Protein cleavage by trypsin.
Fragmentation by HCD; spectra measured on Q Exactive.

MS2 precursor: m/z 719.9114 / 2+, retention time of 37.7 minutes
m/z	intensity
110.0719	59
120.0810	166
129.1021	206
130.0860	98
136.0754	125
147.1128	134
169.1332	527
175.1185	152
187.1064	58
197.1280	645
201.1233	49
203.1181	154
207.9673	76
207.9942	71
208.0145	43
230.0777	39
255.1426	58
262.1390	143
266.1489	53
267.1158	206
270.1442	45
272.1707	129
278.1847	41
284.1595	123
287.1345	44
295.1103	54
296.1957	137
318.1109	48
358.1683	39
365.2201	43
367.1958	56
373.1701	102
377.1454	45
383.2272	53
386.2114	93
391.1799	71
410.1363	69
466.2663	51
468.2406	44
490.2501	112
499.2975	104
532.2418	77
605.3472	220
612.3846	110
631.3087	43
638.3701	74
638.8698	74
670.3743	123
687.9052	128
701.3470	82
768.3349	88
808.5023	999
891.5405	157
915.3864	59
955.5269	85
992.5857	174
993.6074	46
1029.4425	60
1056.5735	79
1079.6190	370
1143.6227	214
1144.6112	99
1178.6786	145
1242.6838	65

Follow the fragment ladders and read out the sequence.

The precursor at m/z 719.9114 with charge 2+ has a neutral mass of 1437.808 Da.

y series from the C-terminal end, starting value H2O + H+ (19.018):
y1 175.1185: +156.1007 = R
y2 272.1707: +97.0522 = P
y3 386.2114: +114.0407 = N
y4 499.2975: +113.0861 = L/I
y5 612.3846: +113.0871 = L/I
y7 808.5023: +196.1177 = a gap (could be P + V, in either order)
y8 955.5269: +147.0246 = M(+15.99)
y9 1056.5735: +101.0466 = T
y10 1143.6227: +87.0492 = S
y11 1242.6838: +99.0611 = V
Gap from the last y ion to MH+: 196.13 = a gap (could be P + V, in either order)

From a start of one proton (1.007), the b ions read from the N-terminal end:
b2 197.1280: +196.1207 = a gap (could be P + V, in either order)
b3 296.1957: +99.0677 = V
b4 383.2272: +87.0315 = S
b6 631.3087: +248.0815 = a gap (could be M(+15.99) + T, in either order)

These singly charged ions give only part of the sequence: [gap 196.1207]VSTM(ox)[gap 196.1177]LLNPR. I and L are not distinguished.

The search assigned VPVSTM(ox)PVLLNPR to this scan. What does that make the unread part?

196.1207 Da is VP, whose residues add up to 196.121.
196.1177 Da is PV, whose residues add up to 196.121.
Peptide mass: 1437.801 Da (calculated).

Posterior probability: 99%
Peak assignments: a(2)+ = 169.13 | y(1)+ = 175.12 | int VS = 187.11 | b(2)+ = 197.13 | y(2)-NH3+ = 255.14 | int PVS-H2O = 266.15 | y(2)+ = 272.17 | b(3)-H2O+ = 278.18 | int PVS = 284.16 | b(3)+ = 296.20 | b(4)-H2O+ = 365.22 | b(4)+ = 383.23 | y(3)+ = 386.21 | b(5)-H2O+ = 466.27 | y(4)+ = 499.30 | int PVSTM(ox) = 532.24 | y(5)+ = 612.38 | b(6)+ = 631.31 | y(12)-CH4SO++ = 638.37 | y(12)-CH4SO++ 13C = 638.87 | y(12)++ = 670.37 | parent-CH4SO++ = 687.91 | y(7)+ = 808.50 | y(8)-CH4SO+ = 891.54 | y(8)+ = 955.53 | y(9)-CH4SO+ = 992.59 | y(9)+ = 1056.57 | y(10)-CH4SO+ = 1079.62 | y(10)+ = 1143.62 | y(11)-CH4SO+ = 1178.68 | y(11)+ = 1242.68